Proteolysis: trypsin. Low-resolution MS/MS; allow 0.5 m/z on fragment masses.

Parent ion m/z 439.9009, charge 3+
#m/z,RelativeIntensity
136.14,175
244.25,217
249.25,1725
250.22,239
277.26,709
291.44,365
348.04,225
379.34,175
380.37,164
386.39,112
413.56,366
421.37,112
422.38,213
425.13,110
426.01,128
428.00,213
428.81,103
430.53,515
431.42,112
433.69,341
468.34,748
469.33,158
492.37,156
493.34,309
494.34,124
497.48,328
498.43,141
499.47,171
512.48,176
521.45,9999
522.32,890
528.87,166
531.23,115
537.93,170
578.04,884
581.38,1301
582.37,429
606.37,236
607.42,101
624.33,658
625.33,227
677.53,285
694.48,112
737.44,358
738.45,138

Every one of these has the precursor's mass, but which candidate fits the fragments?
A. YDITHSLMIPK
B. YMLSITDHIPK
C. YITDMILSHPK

C: YITDMILSHPK.

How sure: firm, 99%
What each peak is:
mz,ion
244.25,y2
468.34,y4
581.38,y5
291.44,y5^2
413.56,y7^2
521.45,y9^2
578.04,y10^2
277.26,b2
493.34,b4
624.33,b5
737.44,b6
606.37,b5-H2O
249.25,a2
469.33,y4 13C
494.34,b4 13C
582.37,y5 13C
607.42,b5-H2O 13C
625.33,b5 13C
738.45,b6 13C